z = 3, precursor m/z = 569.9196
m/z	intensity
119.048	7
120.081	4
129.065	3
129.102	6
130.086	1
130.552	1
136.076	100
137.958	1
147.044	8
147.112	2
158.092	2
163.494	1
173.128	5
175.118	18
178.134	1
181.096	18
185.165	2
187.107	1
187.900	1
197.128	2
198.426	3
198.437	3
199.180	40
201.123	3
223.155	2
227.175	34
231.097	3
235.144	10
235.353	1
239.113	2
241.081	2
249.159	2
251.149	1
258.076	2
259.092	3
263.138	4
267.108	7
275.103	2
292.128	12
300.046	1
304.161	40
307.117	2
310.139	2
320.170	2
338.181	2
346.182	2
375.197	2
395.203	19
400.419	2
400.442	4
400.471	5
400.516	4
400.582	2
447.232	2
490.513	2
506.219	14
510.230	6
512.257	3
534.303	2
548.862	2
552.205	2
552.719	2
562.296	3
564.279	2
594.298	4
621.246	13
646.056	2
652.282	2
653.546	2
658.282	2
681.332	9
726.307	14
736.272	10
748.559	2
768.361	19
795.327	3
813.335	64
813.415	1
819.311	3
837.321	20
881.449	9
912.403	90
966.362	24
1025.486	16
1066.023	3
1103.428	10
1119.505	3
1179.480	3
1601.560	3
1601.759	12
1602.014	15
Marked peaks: y1 175.118; y2 304.161; y4 506.219; y5 621.246; y6 736.272; y7 837.321; y8 966.362; y9 1103.428; b2 292.128; y1-NH3 158.092; y7-H2O 819.311; b2-NH3 275.103; internal-SIH-H2O 320.170; internal-SIH 338.181; immonium Y 136.076
Top candidate: YQLSIHETN(deam)DSDER [99%]
Modified residues: deamidation on N9 | Formula: C70H106N20O30 | Monoisotopic mass: 1706.7384 Da | Cleavages seen: 9 of 13 | Stretches of unproven order: Y1-Q2, L3-I5, S11-D12

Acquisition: The sample originates from Schistosoma mansoni. Sample details: material: esophageal fragment of adult worm; time: adult, 45 days after mouse infection. Cleavage enzyme: trypsin. The measurements were made on Q Exactive HF.